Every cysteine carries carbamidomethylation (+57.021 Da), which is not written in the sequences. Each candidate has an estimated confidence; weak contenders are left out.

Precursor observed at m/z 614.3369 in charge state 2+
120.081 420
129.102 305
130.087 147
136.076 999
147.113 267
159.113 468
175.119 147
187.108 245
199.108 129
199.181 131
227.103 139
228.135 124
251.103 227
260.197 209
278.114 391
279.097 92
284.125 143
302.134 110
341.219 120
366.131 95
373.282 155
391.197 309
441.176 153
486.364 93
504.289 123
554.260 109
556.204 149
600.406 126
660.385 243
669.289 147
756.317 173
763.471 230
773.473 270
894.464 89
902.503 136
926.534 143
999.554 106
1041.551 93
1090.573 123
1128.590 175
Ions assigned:
y1-H2O: 129.102
y1-NH3: 130.087
imm. Y: 136.076
y1: 147.113
a2: 159.113
b2: 187.108
int NL: 228.135
int DY-CO: 251.103
y2: 260.197
int YN: 278.114
int DY: 279.097
b3-H2O: 284.125
b3: 302.134
int NLI: 341.219
int SDY: 366.131
y3: 373.282
int YNL: 391.197
int YYN: 441.176
y4: 486.364
int YYNL: 554.260
int DYYN: 556.204
y5: 600.406
y6: 763.471
y7: 926.534
y8: 1041.551
y9: 1128.590
ID: VSDYYNLILK
Conf.: firm, 99%
Modified residues: none | Molecular formula: C58H90N12O17 | Error: +3.7 ppm | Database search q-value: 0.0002 | Protein match: protein-glutamate O-methyltransferase (cheR, S6A8K1) | Order taken from the database: none

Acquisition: Conditions of this sample: organism: Treponema pedis; material: cell pellet. The protein sample was treated with trypsin for digestion. The experiment used Q Exactive as its mass spectrometer.